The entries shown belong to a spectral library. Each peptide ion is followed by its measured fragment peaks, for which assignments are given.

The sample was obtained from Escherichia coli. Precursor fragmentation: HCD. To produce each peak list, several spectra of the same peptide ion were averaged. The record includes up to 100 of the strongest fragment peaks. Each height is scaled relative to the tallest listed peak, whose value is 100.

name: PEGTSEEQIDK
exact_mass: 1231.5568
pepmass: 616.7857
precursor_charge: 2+
peak_mz: [86.097, 101.071, 102.055, 110.072, 124.446, 124.454, 124.466, 124.475, 124.480, 124.486, 124.494, 124.499, 124.502, 124.507, 124.512, 124.518, 124.525, 124.530, 124.536, 124.542, 124.570, 129.066, 129.102, 130.086, 144.065, 147.113, 166.097, 173.128, 183.112, 187.071, 189.087, 195.088, 197.128, 199.071, 199.107, 201.123, 211.118, 213.058, 217.082, 225.123, 226.118, 227.102, 229.118, 234.145, 239.113, 240.097, 242.150, 244.128, 245.112, 258.108, 262.139, 270.144, 284.123, 298.139, 301.771, 301.792, 315.130, 316.150, 333.214, 340.150, 353.181, 357.177, 360.155, 361.208, 367.161, 375.223, 385.172, 387.150, 427.182, 445.192, 474.183, 497.983, 503.281, 524.209, 542.221, 547.272, 583.234, 601.246, 608.784, 632.252, 632.323, 657.320, 658.303, 675.330, 692.359, 730.286, 745.335, 788.414, 848.401, 858.347, 899.443, 901.366, 917.457, 949.443, 988.454, 995.463, 1006.467, 1016.530, 1117.499, 1135.511]
ab: [17, 9, 8, 56, 3, 6, 18, 18, 3, 22, 29, 6, 9, 4, 26, 3, 9, 6, 6, 5, 4, 5, 29, 22, 20, 40, 6, 7, 4, 5, 29, 8, 4, 29, 100, 12, 3, 23, 34, 4, 8, 49, 18, 18, 19, 3, 6, 7, 4, 6, 48, 11, 14, 42, 5, 10, 6, 7, 7, 4, 5, 5, 9, 12, 7, 11, 8, 4, 4, 12, 5, 8, 10, 5, 5, 27, 5, 5, 4, 4, 10, 7, 11, 17, 6, 4, 4, 29, 13, 5, 6, 6, 31, 4, 4, 7, 41, 10, 7, 20]
annotation: ["L/I immonium", "Q immonium", "E immonium", null, null, null, null, null, null, null, null, null, null, null, null, null, null, null, null, null, null, null, "y1-18", "y1-17", null, "y1", null, null, null, null, null, null, null, null, "a2", null, null, null, null, null, null, "b2", null, null, null, null, null, "y2-18", "y2-17", null, "y2", null, "b3", null, null, null, null, null, null, null, null, "a4", null, null, "b4-18", "y3", "b4", "int EEQ", null, null, "int SEEQ", null, "y4", null, null, null, "b6-18", "b6", null, null, "y5", null, null, null, null, "b7", null, null, "y7", "b8", null, null, null, "y8", "y9-18", null, "y9", null, "y10-18", "y10"]
Posterior probability: 99%